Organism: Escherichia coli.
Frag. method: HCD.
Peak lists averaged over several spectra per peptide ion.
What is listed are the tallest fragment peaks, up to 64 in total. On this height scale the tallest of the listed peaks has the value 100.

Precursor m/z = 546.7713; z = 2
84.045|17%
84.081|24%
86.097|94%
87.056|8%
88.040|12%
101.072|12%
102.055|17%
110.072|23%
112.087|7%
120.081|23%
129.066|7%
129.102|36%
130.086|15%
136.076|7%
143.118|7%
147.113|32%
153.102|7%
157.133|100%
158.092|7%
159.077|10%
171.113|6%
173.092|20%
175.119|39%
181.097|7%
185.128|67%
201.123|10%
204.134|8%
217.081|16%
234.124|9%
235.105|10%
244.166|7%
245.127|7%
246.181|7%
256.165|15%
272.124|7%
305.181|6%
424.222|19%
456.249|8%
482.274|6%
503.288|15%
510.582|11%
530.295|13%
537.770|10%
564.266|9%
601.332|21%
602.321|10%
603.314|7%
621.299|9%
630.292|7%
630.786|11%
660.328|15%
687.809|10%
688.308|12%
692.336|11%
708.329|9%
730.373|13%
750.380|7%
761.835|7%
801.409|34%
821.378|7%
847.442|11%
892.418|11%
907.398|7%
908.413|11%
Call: ALAEAG[+15.9949]C[+57.0215]SAVK
P(correct): 99%
Modified residues: oxidation on G6 and carbamidomethylation on C7 | Chemical formula: C44H77N13O17S | Monoisotopic mass: 1091.5281 Da | Bonds covered: 6 of 10 | Protein: Inosine-5'-monophosphate dehydrogenase (guaB, P0ADG7) | Location: 286-296 | Organism: Escherichia coli
Peak annotations:
84.045 imm(E-H2O)
84.081 imm(K-NH3)
86.097 imm(L/I)
102.055 imm(E)
129.102 y1-H2O
130.086 y1-NH3
147.113 y1
157.133 a2
185.128 b2
246.181 y2
256.165 b3
272.124 int AEA
456.249 b5
537.770 parent-H2O++
708.329 y7
908.413 y9